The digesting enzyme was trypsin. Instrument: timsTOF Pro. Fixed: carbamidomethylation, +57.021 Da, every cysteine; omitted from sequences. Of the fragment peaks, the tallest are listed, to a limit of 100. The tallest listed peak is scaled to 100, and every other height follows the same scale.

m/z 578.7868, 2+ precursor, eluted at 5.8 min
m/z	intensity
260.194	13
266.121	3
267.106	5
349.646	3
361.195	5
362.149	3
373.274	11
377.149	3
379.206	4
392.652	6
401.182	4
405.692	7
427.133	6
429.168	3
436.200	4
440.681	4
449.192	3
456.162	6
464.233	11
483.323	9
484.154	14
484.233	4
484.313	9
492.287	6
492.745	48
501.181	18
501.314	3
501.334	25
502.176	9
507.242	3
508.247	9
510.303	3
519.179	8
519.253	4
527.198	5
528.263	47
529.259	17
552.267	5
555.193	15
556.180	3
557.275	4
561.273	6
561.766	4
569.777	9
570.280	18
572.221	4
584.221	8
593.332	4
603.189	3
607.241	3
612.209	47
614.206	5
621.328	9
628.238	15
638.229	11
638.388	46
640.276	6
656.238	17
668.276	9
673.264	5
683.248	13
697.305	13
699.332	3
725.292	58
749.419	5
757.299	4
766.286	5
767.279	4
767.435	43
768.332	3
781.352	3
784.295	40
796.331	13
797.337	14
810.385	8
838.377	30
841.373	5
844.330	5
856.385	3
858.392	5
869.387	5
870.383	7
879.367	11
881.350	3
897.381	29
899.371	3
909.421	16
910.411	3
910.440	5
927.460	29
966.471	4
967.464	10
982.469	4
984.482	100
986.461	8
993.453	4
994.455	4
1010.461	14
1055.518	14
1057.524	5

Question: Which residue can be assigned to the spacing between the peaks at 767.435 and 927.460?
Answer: Peak-to-peak difference 160.025; matches cysteine (C) with carbamidomethylation, residue mass 160.031.

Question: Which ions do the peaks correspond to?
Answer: 984.482 y8, 492.745 y8 2+, 528.263 y9 2+, 638.388 y5, 767.435 y6, 784.295 b7, 897.381 b8, 927.460 y7, 501.334 y4, 656.238 b6, 555.193 int(CEHQ), 1010.461 b9, 484.154 int(GCEH), 1055.518 y9, 260.194 y2, 464.233 y7 2+, 373.274 y3, 638.229 b6-H2O, 879.367 b8-H2O, 967.464 y8-NH3, 569.777 precursor-H2O 2+, 483.323 y4-H2O, 508.247 int(EHQL), 519.179 b5, 427.133 int(CEH), 392.652 b7 2+, 492.287 int(HQLL), 766.286 b7-H2O, 910.440 y7-NH3, 749.419 y6-H2O, 267.106 int(EH), 869.387 a8, 982.469 a9, 519.253 y9-H2O 2+, 484.233 y8-NH3 2+, 966.471 y8-H2O, 379.206 int(HQL), 440.681 b8-NH3 2+, 449.192 b8 2+, 266.121 int(HQ)

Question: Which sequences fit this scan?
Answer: TAGCEHQLLK
Match probability: 99%

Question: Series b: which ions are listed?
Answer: b5, b6, b7, b8 and b9.